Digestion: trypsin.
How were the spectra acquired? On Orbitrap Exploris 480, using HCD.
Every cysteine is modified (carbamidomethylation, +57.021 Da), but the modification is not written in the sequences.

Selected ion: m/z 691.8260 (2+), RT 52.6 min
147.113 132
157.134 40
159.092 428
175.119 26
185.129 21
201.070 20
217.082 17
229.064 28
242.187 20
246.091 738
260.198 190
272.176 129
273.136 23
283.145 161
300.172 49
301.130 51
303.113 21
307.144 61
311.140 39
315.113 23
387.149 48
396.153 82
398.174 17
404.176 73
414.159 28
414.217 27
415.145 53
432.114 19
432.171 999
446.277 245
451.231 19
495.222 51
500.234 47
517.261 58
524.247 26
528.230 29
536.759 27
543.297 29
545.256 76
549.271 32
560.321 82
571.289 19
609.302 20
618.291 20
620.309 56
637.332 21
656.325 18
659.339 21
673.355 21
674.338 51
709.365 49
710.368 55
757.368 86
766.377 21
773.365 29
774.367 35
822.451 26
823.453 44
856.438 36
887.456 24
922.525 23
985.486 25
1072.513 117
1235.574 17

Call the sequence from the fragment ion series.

In neutral form, the 2+ precursor at m/z 691.8260 has a mass of 1381.637 Da.

y series, C-terminal residue first, counted from water plus a proton (19.018):
y1 147.113: +128.095 = K
y2 307.144: +160.031 = C(+57.02)
y4 549.271: +242.127 = a gap that fits E + L/I, or K + N (order open)
y5 620.309: +71.038 = A
y6 757.368: +137.059 = H
y7 856.438: +99.070 = V
y8 985.486: +129.048 = E
y9 1072.513: +87.027 = S
y10 1235.574: +163.061 = Y
Delta (MH+ - last y): 147.07 = F

b series (read from the N-terminus; start 1.007, a proton):
b2 311.140: +310.133 = a gap that fits F + Y (order open)
b3 398.174: +87.034 = S

Sequence with mass gaps: FYSEVHA(242.127 Da)CK.

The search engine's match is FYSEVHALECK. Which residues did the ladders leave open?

- LE: calculated 242.127, observed 242.127
Calculated mass 1381.634 Da; observed 1381.637 Da.

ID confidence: near certain, 99%
Fragment assignments: {"147.11": "y1+", "283.15": "a2+", "307.14": "y2+", "311.14": "b2+", "398.17": "b3+", "536.76": "y9++", "549.27": "y4+", "618.29": "y10++", "620.31": "y5+", "757.37": "y6+", "856.44": "y7+", "985.49": "y8+", "1072.51": "y9+", "1235.57": "y10+"}